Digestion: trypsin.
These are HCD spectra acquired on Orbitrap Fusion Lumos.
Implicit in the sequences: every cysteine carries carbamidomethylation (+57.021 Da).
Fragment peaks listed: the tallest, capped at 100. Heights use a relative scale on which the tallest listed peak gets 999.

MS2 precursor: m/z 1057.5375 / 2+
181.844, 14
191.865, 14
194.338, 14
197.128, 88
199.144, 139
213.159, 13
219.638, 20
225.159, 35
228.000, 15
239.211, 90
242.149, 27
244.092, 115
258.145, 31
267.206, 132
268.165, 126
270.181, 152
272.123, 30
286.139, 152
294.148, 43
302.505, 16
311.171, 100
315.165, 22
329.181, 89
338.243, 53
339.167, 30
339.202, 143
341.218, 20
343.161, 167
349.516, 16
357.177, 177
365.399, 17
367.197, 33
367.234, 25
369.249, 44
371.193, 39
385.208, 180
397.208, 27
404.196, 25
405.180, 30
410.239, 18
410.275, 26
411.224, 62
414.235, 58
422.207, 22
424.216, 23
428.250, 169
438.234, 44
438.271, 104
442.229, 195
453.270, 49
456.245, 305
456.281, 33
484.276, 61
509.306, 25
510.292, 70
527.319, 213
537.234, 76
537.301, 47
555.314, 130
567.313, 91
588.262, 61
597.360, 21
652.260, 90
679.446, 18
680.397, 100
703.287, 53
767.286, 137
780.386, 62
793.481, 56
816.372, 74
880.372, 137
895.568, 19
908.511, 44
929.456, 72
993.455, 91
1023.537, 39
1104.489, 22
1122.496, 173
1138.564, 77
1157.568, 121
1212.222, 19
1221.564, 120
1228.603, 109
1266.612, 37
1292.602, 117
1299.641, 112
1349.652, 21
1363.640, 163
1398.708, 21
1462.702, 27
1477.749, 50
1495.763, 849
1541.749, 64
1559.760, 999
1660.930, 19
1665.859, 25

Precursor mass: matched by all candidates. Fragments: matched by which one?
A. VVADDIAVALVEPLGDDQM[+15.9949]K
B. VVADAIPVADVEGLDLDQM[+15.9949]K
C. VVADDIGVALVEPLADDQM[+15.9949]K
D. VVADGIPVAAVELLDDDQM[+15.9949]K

Option D: VVADGIPVAAVELLDDDQM[+15.9949]K. The counts of b and y ions that match are 7 for A, 8 for B, 7 for C and 19 for D.

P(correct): 99%
Ion assignments:
199.14  b2
242.15  int. VAA
244.09  int. ADG
268.17  int. GIP
270.18  b3
286.14  int. VAD
294.15  y2
339.20  int. PVAA
341.22  int. VAAV
343.16  int. VADG
357.18  int. ADGI
367.20  b4-H2O
367.23  int. GIPV
371.19  int. AAVE
385.21  b4
404.20  y3-H2O
405.18  y3-NH3
414.24  a5
422.21  y3
424.22  b5-H2O
438.27  int. PVAAV
442.23  b5
527.32  a6
537.23  y4
537.30  b6-H2O
555.31  b6
567.31  int. PVAAVE
588.26  y5-CH4SO
652.26  y5
703.29  y6-CH4SO
767.29  y6
780.39  y14^2+
816.37  y7-CH4SO
880.37  y7
929.46  y8-CH4SO
993.46  y8
1104.49  y9-H2O
1122.50  y9
1157.57  y10-CH4SO
1221.56  y10
1228.60  y11-CH4SO
1292.60  y11
1299.64  y12-CH4SO
1363.64  y12
1398.71  y13-CH4SO
1462.70  y13
1495.76  y14-CH4SO
1541.75  y14-H2O
1559.76  y14
1665.86  y16-CH4SO